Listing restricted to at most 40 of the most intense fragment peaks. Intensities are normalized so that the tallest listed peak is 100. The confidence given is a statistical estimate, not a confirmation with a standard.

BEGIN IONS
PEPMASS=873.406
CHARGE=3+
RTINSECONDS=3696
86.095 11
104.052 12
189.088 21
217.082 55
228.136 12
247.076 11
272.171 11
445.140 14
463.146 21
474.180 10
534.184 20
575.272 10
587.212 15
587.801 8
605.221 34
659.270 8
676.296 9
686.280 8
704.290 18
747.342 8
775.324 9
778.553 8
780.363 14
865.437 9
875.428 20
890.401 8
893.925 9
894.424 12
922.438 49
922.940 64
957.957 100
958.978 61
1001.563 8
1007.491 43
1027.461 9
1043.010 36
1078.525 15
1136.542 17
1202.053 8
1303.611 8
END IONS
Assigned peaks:
| m/z | ion |
|---|---|
| 575.272 | y(5) |
| 890.401 | y(7) +WE |
| 1027.461 | y(8) +H |
| 1303.611 | y(10) +LY |
| 780.363 | y(13)^2 +GQA |
| 893.925 | y(15)^2 +NL |
| 922.438 | y(16)^2 +G |
| 1007.491 | y(18)^2 +VA |
| 1043.010 | y(19)^2 +A |
| 1078.525 | y(20)^2 +A |
| 217.082 | b(2) +SE |
| 463.146 | b(4) +MD |
| 534.184 | b(5) +A |
| 605.221 | b(6) +A |
| 704.290 | b(7) +V |
| 775.324 | b(8) +A |
| 445.140 | b(4)-18 |
| 587.212 | b(6)-18 |
| 686.280 | b(7)-18 |
| 189.088 | a(2) |
| 676.296 | a(7) |
| 247.076 | internal-MD |
| 86.095 | immonium L/I |
| 104.052 | immonium M |
| 894.424 | y(15)^2 13C |
| 922.940 | y(16)^2 13C |
Best candidate: SEMDAAVAGNLGQALYHWEAAEER (90%)
Formula: C112H168N32O39S; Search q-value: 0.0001; Precursor neutral mass: 2617.196 Da

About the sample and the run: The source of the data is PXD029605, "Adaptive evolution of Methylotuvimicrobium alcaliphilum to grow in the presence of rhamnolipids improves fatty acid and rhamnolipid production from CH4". The sample is from Methylotuvimicrobium alcaliphilum 20Z. The study asks how a Methylotuvimicrobium alcaliphilum strain adapted by laboratory evolution to tolerate rhamnolipids differs from its parent when grown on methane without rhamnolipids. The wild-type and adapted (DASS) strains were grown in triplicate in Pi medium under methane–air, and cells were harvested at 24 and 48 h for whole-proteome analysis. Proteomic results were combined with metabolite and fatty acid measurements. Conditions of this sample: material: cells; medium: Pi medium with methane. Cleavage enzyme: trypsin. MS/MS acquired on 6550 iFunnel Q-TOF LC/MS.